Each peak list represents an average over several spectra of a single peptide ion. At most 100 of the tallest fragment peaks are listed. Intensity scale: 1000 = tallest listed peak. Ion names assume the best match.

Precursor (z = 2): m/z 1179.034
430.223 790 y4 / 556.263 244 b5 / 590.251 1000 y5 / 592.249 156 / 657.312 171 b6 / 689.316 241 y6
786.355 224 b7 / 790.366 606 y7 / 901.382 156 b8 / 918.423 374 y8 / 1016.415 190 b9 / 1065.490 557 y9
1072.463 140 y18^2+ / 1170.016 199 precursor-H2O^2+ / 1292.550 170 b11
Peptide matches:
1) VNLNDTEDDYIFQTVC[Carbamidomethyl]PGEK (99%)
Modifications: carbamidomethylation on C16
Order not fixed by the main ion series: V1-N2, L3-D5, Y10-I11, P17-K20

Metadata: Origin (species): Zea mays. Dissociation method: CID.